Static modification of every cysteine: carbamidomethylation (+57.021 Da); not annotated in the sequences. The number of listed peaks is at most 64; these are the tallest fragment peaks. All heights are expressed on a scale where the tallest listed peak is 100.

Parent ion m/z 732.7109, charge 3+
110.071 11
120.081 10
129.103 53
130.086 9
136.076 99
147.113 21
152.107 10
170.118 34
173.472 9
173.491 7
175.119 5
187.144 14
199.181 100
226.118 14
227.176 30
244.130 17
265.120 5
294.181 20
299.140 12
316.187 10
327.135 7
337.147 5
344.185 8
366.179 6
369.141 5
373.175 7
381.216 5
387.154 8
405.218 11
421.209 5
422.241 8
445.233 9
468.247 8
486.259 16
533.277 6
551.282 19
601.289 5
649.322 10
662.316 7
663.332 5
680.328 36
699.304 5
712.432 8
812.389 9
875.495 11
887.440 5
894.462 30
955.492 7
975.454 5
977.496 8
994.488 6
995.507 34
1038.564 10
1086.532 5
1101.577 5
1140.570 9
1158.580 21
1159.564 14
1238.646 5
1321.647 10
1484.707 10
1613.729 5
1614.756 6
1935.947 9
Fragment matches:
120.08  immonium F
129.10  y1-H2O+
130.09  y1-NH3+
136.08  immonium Y
147.11  y1+
199.18  a2+
227.18  b2+
244.13  int(DK)
265.12  int(YT)
294.18  y2+
299.14  int(YY-CO)
316.19  int(TK(+86.04))
327.14  int(YY)
344.19  int(K(+86.04)E)
369.14  int(EEQ-H2O)
373.18  int(DKE)
387.15  int(EEQ)
405.22  y3-NH3+
421.21  int(KEY)
422.24  y3+
445.23  int(TK(+86.04)E)
486.26  int(IDKE)
533.28  y4-H2O+
551.28  y4+
601.29  int(K(+86.04)EEQ)
662.32  y5-H2O+
680.33  y5+
712.43  b6+
875.50  b7+
894.46  y6+
977.50  y7-H2O+
995.51  y7+
1038.56  b8+
1140.57  y8-H2O+
1158.58  y8+
1321.65  y9+
1484.71  y10+
1613.73  y11+
Proposed peptide: IIIDKEYYYTK(+86.04)EEQFK, good
Modifications: hydroxyisobutyrylation on K11 | Formula: C104H154N20O32 | Calculated mass: 2195.1038 Da | Precursor mass error: +3.2 ppm | Matched intensity: 76% | Cleavages seen: 12 of 15 | Source protein: COP9 signalosome complex subunit 6 (Cops6, O88545) | Protein's organism: Mus musculus | Residues the ladder does not order: I3-K5

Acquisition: Organism of origin: Mus musculus. The study examines how lactate accumulating during the ischemia stage of ischemic stroke affects brain injury through protein lysine lactylation. Label-free proteome and lactylproteome profiling compared mouse ischemic cortex from sham mice, mice after 6 h ischemia, and mice after 1.5 h ischemia plus 24 h reperfusion, with three replicates per group. The proteins were cleaved with trypsin. Precursors were fragmented using HCD; instrument: Q Exactive Plus.